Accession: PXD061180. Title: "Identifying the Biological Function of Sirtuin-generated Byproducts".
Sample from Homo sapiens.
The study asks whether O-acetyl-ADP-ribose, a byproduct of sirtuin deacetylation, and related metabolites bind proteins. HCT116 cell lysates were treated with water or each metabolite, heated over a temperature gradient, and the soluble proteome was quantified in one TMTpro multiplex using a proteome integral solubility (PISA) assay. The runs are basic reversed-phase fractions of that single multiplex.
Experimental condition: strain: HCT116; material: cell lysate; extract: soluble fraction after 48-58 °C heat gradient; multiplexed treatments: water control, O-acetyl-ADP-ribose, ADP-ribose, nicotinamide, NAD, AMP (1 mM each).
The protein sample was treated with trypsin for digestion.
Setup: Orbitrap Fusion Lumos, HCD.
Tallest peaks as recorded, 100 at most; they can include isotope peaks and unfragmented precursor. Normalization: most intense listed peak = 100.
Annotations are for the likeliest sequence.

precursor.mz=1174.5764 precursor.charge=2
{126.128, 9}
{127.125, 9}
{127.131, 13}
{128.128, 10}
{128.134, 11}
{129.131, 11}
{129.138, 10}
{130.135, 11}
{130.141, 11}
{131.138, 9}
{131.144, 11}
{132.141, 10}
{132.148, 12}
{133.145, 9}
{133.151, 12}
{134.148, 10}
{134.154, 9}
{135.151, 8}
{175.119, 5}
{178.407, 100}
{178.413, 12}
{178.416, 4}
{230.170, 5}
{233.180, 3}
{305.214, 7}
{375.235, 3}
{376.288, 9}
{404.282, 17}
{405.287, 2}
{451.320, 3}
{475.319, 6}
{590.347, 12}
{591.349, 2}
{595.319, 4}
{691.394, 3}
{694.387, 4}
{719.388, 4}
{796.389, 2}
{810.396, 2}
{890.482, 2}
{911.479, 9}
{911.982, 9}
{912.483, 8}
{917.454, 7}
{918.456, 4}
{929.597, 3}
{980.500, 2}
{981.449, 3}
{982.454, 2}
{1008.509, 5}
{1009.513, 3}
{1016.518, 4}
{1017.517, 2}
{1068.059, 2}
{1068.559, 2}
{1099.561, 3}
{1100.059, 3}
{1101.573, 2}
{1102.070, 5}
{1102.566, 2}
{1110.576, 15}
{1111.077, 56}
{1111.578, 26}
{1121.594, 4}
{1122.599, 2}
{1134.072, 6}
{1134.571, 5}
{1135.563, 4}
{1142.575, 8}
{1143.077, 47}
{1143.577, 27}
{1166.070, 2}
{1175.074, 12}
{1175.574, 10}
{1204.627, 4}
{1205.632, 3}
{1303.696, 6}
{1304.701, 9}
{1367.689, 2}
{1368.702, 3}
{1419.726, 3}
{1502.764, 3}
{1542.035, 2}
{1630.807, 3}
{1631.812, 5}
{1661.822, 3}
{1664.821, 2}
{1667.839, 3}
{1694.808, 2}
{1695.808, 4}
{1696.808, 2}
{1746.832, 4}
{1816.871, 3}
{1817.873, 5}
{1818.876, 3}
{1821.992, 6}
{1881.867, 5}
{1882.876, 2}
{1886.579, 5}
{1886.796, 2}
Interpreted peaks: 175.119 -> y1, 375.235 -> y3, 595.319 -> y5, 694.387 -> y6, 1008.509 -> y9, 1121.594 -> y10, 1367.689 -> y12, 404.282 -> b1, 475.319 -> b2, 590.347 -> b3, 719.388 -> b4, 981.449 -> b6, 1204.627 -> y11-CH4SO, 1303.696 -> y12-CH4SO, 1694.808 -> y15-CH4SO, 917.454 -> b6-CH4SO, 1016.518 -> b7-CH4SO, 376.288 -> a1, 691.394 -> a4, 1142.575 -> prec-CH4SO^2+, 305.214 -> intact tag, 126.128 -> tag reporter, 127.125 -> tag reporter, 127.131 -> tag reporter, 128.128 -> tag reporter, 128.134 -> tag reporter, 129.131 -> tag reporter, 129.138 -> tag reporter, 130.135 -> tag reporter, 130.141 -> tag reporter, 131.138 -> tag reporter, 131.144 -> tag reporter, 132.141 -> tag reporter, 132.148 -> tag reporter, 133.145 -> tag reporter, 133.151 -> tag reporter, 134.148 -> tag reporter, 134.154 -> tag reporter, 135.151 -> tag reporter, 405.287 -> b1 isotope, 591.349 -> b3 isotope, 918.456 -> b6-CH4SO isotope, 982.454 -> b6 isotope, 1009.513 -> y9 isotope, 1017.517 -> b7-CH4SO isotope, 1122.599 -> y10 isotope, 1205.632 -> y11-CH4SO isotope, 1304.701 -> y12-CH4SO isotope, 1368.702 -> y12 isotope, 1695.808 -> y15-CH4SO isotope, 1696.808 -> y15-CH4SO 2nd isotope
Best hit: [TMTpro]-VADEM[Oxidation]DVM[Oxidation]LGQEVGYSIR (0.99)
Molecular formula: C93[13C]7H163N23[15N]2O35S2 | Error: +0.9 ppm | Explained intensity: 43% | Backbone bonds with an ion: 11 of 17 | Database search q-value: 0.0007 | Source protein: ATP-dependent RNA helicase DHX15 (DHX15, O43143) | Residues: 205-222 | Organism: Homo sapiens | Measured neutral mass: 2347.138 Da | Stretches of unproven order: M5-D6, V7-M8, G10-E12, G14-Y15, S16-I17